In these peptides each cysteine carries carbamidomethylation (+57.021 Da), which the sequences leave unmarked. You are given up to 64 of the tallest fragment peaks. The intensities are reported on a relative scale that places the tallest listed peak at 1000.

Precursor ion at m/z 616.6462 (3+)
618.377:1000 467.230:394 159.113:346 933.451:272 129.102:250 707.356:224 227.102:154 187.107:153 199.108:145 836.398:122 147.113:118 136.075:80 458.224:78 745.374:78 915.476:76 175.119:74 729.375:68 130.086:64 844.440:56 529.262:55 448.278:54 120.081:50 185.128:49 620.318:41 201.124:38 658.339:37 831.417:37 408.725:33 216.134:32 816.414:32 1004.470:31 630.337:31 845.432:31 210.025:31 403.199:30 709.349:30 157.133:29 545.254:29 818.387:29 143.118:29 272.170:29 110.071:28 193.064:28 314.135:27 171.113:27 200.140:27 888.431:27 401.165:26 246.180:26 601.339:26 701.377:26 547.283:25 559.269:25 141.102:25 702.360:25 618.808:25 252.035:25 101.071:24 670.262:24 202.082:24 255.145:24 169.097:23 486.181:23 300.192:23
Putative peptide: SVLSKDDVAPESGDTTVK [0.99]
Chemical formula: C77H130N20O32 | Calculated mass: 1846.9160 Da | Precursor error: +0.4 ppm | Intensity explained: 59% | Cleavages seen: 12 of 17 | Observed mass: 1846.917 Da
Peak identities:
618.377:1000 [none] 467.230:394 [y9^2] 159.113:346 [a2] 933.451:272 [y9] 129.102:250 [y1-H2O] 707.356:224 [y7] 227.102:154 [internal-PE] 187.107:153 [b2] 199.108:145 [internal-PE-CO] 836.398:122 [y8] 147.113:118 [y1] 136.075:80 [none] 458.224:78 [y9-H2O^2] 745.374:78 [b7] 915.476:76 [b9] 175.119:74 [none] 729.375:68 [none] 130.086:64 [y1-NH3] 844.440:56 [b8] 529.262:55 [none] 448.278:54 [y4] 120.081:50 [none] 185.128:49 [none] 620.318:41 [y6] 201.124:38 [internal-LS] 658.339:37 [none] 831.417:37 [y16^2] 408.725:33 [none] 216.134:32 [internal-SK] 816.414:32 [none] 1004.470:31 [none] 630.337:31 [b6] 845.432:31 [none] 210.025:31 [none] 403.199:30 [none] 709.349:30 [none] 157.133:29 [none] 545.254:29 [none] 818.387:29 [y8-H2O] 143.118:29 [internal-VA-CO] 272.170:29 [none] 110.071:28 [none] 193.064:28 [none] 314.135:27 [internal-PES] 171.113:27 [internal-VA] 200.140:27 [none] 888.431:27 [none] 401.165:26 [internal-DDVA] 246.180:26 [y2] 601.339:26 [none] 701.377:26 [none] 547.283:25 [none] 559.269:25 [none] 141.102:25 [none] 702.360:25 [none] 618.808:25 [none] 252.035:25 [none] 101.071:24 [none] 670.262:24 [none] 202.082:24 [none] 255.145:24 [none] 169.097:23 [b2-H2O] 486.181:23 [internal-PESGD] 300.192:23 [b3]

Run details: This sample is of Homo sapiens origin. Recorded for this sample: strain: primary erythroid progenitor (CFU-E) cells; material: whole cell lysate; clinical group: healthy donor; treatment: unstimulated, growth factor deprived; method: label-free LC-MS/MS, Q Exactive. Fragmentation was carried out by HCD.